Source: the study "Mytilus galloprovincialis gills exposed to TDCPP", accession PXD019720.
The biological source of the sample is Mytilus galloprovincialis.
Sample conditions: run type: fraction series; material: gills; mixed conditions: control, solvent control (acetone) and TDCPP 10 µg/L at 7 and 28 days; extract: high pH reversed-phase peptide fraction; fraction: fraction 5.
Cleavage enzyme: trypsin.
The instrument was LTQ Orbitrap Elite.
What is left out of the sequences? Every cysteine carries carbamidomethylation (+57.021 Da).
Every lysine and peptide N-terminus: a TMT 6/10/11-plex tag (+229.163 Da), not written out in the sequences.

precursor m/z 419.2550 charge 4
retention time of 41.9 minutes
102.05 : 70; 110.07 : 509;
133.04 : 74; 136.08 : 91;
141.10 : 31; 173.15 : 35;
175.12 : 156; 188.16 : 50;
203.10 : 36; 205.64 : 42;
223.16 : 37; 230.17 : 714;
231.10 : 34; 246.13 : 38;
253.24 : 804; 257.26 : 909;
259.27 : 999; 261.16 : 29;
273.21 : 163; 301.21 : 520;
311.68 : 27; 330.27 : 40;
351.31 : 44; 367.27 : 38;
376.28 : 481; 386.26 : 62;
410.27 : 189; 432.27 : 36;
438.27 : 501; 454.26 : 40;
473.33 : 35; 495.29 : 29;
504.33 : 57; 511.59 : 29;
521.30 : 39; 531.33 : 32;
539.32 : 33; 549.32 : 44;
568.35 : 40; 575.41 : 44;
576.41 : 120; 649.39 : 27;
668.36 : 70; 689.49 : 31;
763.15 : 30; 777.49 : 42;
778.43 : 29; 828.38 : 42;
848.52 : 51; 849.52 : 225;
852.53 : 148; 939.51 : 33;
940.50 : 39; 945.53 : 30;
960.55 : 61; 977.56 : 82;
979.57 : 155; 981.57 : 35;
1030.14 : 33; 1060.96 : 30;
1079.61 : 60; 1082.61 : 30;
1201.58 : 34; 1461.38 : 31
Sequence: AHTECIKK
Match confidence: confident, 99%
Close rivals: none
Elemental formula: C65[13C]12H131N16[15N]3O19S
Monoisotopic mass: 1672.9903 Da
Matched intensity: 41%
Bonds covered: 7 of 7
Species: Mytilus galloprovincialis
Neutral mass: 1672.991 Da
Fragment assignments: 102.05 [imm E], 110.07 [imm H], 133.04 [imm C(cam)], 230.17 [whole tag], 261.16 [b3-H2O 2+], 273.21 [a1], 301.21 [b1], 367.27 [y2 2+], 376.28 [y1], 410.27 [a2], 438.27 [b2], 521.30 [b3-H2O], 539.32 [b3], 568.35 [y5 2+], 668.36 [b4], 828.38 [b5]